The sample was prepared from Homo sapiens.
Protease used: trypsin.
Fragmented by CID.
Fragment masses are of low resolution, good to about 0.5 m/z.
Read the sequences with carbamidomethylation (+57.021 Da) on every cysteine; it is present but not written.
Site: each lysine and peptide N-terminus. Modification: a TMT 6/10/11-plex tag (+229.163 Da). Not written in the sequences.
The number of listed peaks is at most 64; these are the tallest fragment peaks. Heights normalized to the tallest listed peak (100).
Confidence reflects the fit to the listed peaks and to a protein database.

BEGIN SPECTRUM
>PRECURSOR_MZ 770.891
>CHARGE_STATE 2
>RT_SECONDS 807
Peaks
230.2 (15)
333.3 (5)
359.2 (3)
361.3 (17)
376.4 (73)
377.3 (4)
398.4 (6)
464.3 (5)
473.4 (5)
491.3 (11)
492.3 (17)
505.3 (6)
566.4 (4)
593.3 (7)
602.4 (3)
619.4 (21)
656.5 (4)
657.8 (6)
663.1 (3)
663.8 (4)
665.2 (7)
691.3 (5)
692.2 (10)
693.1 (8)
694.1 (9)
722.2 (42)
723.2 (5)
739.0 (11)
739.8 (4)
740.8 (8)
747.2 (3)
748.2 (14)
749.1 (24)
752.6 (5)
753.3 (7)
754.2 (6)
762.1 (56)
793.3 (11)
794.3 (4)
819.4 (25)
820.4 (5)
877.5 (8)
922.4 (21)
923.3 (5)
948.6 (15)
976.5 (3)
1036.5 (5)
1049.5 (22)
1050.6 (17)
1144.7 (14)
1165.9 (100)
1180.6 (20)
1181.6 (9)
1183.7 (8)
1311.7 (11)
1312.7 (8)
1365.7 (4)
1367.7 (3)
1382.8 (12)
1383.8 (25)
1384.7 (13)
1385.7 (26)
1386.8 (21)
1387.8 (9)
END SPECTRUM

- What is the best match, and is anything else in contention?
  MMTEAEQDK
Probability: 0.99
Alternative assignments: none close

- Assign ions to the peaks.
    333.3 a1
  359.2 y1-NH3
  361.3 b1
  376.4 y1
  377.3 y1 iso1
  464.3 a2
  473.4 y2-H2O
  491.3 y2
  492.3 b2
  593.3 b3
  602.4 y3-NH3
  619.4 y3
  722.2 b4
  723.2 b4 iso1
  748.2 y4
  762.1 precursor-H2O 2+
  793.3 b5
  794.3 b5 iso1
  819.4 y5
  820.4 y5 iso1
  922.4 b6
  923.3 b6 iso1
  948.6 y6
  1049.5 y7
  1165.9 b8
  1180.6 y8
  1181.6 y8 iso1

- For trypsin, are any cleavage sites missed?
  The peptide contains none.

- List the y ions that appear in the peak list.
  y1, y2, y3, y4, y5, y6, y7 and y8.